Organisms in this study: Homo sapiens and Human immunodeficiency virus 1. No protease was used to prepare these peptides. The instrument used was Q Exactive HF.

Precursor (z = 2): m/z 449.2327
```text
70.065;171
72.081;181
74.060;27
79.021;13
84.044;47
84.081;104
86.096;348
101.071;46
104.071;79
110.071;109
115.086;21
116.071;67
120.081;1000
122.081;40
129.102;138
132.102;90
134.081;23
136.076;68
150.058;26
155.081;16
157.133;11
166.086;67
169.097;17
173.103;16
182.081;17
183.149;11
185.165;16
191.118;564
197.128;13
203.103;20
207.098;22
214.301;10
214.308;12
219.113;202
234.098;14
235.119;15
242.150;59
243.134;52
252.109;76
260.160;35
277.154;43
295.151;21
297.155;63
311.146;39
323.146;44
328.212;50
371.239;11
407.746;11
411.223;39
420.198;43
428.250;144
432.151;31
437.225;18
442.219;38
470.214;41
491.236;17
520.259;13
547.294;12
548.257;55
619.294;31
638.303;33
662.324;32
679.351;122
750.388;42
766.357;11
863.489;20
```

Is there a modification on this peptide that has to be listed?
No modifications to list.

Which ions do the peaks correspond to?
y1 132.102 | y2 260.160 | y4 428.250 | y7 679.351 | y8 750.388 | b2 219.113 | b5 470.214 | b7 638.303 | b8 766.357 | y2-H2O 242.150 | y2-NH3 243.134 | y4-NH3 411.223 | y7-NH3 662.324 | a2 191.118 | a5 442.219 | internal PA 169.097 | internal HP 235.119 | internal GGH 252.109 | internal PAQ 297.155 | internal AGGH 323.146 | imm(P) 70.065 | imm(Q-NH3) 84.044 | imm(L/I) 86.096 | imm(Q) 101.071 | imm(H) 110.071 | imm(F) 120.081

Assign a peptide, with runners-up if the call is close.
FAGGHPAQL (prob. 99%)

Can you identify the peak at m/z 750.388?
Ion: y8. m/z: 750.388. Corresponds to the last 8 residues (AGGHPAQL), charge 1+.

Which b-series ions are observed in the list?
b2, b5, b7 and b8.

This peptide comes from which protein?
Transcription factor JunB (JUNB, P17275, Homo sapiens), residues 222 to 230.